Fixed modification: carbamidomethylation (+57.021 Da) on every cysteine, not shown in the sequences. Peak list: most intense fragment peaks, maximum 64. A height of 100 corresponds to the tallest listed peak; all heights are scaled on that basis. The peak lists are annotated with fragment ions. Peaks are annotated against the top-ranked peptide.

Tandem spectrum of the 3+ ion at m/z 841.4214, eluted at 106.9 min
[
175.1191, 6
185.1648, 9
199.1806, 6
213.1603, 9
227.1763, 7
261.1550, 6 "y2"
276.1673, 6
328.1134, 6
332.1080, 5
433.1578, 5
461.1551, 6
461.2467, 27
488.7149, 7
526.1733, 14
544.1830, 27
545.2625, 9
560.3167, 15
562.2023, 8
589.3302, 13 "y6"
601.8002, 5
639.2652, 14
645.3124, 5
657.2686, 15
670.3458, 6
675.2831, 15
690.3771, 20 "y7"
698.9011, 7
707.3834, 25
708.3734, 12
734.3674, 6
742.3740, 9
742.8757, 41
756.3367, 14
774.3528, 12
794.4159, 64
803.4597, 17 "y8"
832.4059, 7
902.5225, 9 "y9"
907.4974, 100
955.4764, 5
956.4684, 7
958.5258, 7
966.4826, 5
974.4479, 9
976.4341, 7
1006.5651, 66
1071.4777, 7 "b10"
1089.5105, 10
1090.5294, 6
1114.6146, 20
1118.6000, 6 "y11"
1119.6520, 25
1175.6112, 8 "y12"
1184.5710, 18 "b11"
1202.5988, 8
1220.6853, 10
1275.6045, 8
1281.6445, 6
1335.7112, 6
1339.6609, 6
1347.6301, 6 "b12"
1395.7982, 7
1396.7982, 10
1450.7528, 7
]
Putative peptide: SASDPIHTFDLYGSEVITGTVANK, fairly high
Mods: none; Formula: C111H172N28O39; Precursor mass error: +3.5 ppm; Matched intensity: 12%; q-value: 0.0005; Source protein: WD repeat-containing protein 81 (Wdr81, A0A9J7GD94); Residues: 1871-1894; Protein's organism: Cricetulus griseus; Order taken from the database: S1-D10, S14-E15, G19-A22, N23-K24
Apparently also in the isolation window: ETDDTLVLSFVGQTR, 2+, precursor 840.93. Ions: y1 175.1191, y2 276.1673, y4 461.2467, y5 560.3167, b5 562.2023, b6 675.2831, y6 707.3834, b7 774.3528, y7 794.4159, y8 907.4974, y9 1006.5651, y10 1119.6520, y13 1450.7528

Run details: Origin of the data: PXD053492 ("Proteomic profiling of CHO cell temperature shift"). This sample is of Cricetulus griseus origin. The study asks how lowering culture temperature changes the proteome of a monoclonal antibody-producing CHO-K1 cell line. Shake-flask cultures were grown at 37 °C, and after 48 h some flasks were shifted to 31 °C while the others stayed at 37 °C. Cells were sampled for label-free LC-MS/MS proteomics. Conditions of this sample: strain: CHO-K1 (monoclonal antibody producing); material: cells; medium: SFM-II; treatment: 37 °C (no shift). Peptides were produced with trypsin as the protease. The mass spectrometer used was Orbitrap Eclipse, with HCD as the fragmentation method.